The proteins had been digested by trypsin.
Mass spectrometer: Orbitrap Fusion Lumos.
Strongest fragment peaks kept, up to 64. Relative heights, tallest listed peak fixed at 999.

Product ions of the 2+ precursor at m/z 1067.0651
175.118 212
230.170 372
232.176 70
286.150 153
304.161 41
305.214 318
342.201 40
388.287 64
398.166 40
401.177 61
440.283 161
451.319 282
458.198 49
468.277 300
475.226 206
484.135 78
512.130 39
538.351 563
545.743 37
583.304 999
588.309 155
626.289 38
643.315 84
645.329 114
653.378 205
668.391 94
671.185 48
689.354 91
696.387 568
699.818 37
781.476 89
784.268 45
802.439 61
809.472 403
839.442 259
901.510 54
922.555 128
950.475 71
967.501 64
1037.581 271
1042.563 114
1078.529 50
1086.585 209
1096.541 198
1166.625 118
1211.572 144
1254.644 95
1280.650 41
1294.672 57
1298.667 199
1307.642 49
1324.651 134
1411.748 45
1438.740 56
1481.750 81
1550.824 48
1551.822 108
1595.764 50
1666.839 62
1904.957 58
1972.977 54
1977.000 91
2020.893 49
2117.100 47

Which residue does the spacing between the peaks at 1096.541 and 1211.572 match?
With a residue mass of 115.027, aspartate (D) matches the gap of 115.031.

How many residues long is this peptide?
13 residues in total.

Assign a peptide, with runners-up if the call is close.
(+304.21)-YDLILDEQGEDSK(+304.21)
Chance of being right: 99%

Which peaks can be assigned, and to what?
451.319 (y1) | 538.351 (y2) | 653.378 (y3) | 839.442 (y5) | 967.501 (y6) | 1096.541 (y7) | 1211.572 (y8) | 1324.651 (y9) | 1550.824 (y11) | 468.277 (b1) | 583.304 (b2) | 696.387 (b3) | 809.472 (b4) | 922.555 (b5) | 1037.581 (b6) | 1166.625 (b7) | 1294.672 (b8) | 1595.764 (b11) | 950.475 (y6-17) | 1078.529 (y7-18) | 440.283 (a1) | 668.391 (a3) | 781.476 (a4) | 342.201 (internal DLI) | 305.214 (whole tag)